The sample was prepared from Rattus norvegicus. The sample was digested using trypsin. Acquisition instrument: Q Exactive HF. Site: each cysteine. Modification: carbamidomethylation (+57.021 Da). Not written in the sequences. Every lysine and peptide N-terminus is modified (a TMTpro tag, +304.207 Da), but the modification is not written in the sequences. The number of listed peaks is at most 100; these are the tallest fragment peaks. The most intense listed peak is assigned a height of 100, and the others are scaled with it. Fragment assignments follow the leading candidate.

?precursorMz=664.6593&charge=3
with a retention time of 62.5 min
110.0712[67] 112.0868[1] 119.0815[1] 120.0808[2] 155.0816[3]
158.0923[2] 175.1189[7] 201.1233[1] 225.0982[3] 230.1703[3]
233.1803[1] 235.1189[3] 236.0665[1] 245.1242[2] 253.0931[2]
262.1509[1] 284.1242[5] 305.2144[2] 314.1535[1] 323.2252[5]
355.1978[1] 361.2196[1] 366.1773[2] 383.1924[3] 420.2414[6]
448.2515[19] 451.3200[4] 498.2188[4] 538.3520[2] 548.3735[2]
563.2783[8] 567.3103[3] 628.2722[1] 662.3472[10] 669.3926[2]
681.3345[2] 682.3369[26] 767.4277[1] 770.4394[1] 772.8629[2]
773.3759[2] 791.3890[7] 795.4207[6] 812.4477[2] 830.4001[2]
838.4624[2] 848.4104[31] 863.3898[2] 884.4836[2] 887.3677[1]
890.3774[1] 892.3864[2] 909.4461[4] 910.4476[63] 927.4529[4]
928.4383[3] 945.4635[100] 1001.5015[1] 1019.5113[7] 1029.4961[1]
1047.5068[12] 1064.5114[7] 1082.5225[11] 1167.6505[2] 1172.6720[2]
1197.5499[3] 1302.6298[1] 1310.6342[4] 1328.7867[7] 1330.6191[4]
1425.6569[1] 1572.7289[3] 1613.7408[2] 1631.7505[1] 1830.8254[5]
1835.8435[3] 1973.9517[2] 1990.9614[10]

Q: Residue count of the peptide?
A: 15 residues in total.

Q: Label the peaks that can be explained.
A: 175.1189 [y1 +R]; 262.1509 [y2 +S]; 361.2196 [y3 +V]; 448.2515 [y4 +S]; 563.2783 [y5 +D]; 662.3472 [y6 +V]; 791.3890 [y7 +E]; 848.4104 [y8 +G]; 945.4635 [y9 +P]; 1082.5225 [y10 +H]; 1197.5499 [y11 +D]; 1310.6342 [y12 +L]; 1425.6569 [y13 +D]; 1572.7289 [y14 +F]; 420.2414 [b1 +D]; 567.3103 [b2 +F]; 682.3369 [b3 +D]; 795.4207 [b4 +L]; 910.4476 [b5 +D]; 1047.5068 [b6 +H]; 1330.6191 [b9 +PGE]; 772.8629 [b11²⁺ +VD]; 1631.7505 [b12 +S]; 158.0923 [y1-NH3]; 245.1242 [y2-NH3]; 773.3759 [y7-H2O]; 830.4001 [y8-H2O]; 927.4529 [y9-H2O]; 928.4383 [y9-NH3]; 1064.5114 [y10-H2O]; 1029.4961 [b6-H2O]; 1613.7408 [b12-H2O]; 767.4277 [a4]; 1019.5113 [a6]; 1302.6298 [a9]; 155.0816 [int PG]; 225.0982 [int DH-CO]; 235.1189 [int HP]; 253.0931 [int DH]; 284.1242 [int PGE]; 366.1773 [int LDH]; 383.1924 [int PGEV]; 498.2188 [int PGEVD]; 110.0712 [imm H]; 112.0868 [imm R-NH3]; 120.0808 [imm F]; 305.2144 [cleaved tag]

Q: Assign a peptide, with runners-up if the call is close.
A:
1. DFDLDHPGEVDSVSR (prob. 99%)

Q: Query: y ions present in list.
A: y1, y2, y3, y4, y5, y6, y7, y8, y9, y10, y11, y12, y13 and y14.